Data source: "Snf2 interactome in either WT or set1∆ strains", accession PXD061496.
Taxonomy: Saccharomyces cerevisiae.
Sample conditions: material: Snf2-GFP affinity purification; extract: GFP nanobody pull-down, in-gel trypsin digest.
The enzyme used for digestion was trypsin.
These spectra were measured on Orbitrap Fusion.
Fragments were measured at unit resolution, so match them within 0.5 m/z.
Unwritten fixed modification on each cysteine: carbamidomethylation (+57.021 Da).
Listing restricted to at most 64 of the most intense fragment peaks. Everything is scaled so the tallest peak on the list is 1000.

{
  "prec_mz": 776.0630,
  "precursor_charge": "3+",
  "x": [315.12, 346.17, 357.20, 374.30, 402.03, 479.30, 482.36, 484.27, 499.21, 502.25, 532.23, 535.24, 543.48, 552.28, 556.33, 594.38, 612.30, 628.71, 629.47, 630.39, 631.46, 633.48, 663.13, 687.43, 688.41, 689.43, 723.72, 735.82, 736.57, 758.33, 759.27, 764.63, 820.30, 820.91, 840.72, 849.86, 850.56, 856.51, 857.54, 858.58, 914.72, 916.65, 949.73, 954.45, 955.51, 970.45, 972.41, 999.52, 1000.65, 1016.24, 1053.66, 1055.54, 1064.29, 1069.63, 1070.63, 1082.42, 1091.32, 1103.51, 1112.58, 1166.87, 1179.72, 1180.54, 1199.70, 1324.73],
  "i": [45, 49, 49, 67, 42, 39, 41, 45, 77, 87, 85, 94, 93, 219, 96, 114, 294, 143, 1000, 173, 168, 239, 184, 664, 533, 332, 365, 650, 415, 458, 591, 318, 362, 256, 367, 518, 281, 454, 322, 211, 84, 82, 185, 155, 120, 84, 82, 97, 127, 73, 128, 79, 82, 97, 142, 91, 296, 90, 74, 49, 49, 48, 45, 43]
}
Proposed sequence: SLNSNININ(+0.98)VNNNNIGQQQVK (confidence 0.45); alternatively SLNSNIN(+0.98)INVNNNNIGQQQVK (confidence 0.15); alternatively SLNSNININVNN(+0.98)NNIGQQQVK (confidence 0.10); alternatively SLNSNININVN(+0.98)NNNIGQQQVK (confidence 0.10)
Precursor neutral mass: 2325.167 Da
Peak assignments for the first candidate: 315.12 b3, 357.20 y3-NH3, 374.30 y3, 402.03 b4, 484.27 y4-H2O, 499.21 b5-NH3, 502.25 y4, 612.30 b6-NH3 or y5-H2O, 628.71 y11++, 687.43 y6, 735.82 y13++, 820.30 b15++, 849.86 y15++, 856.51 b8, 857.54 b8 iso1, 914.72 y8, 1070.63 b10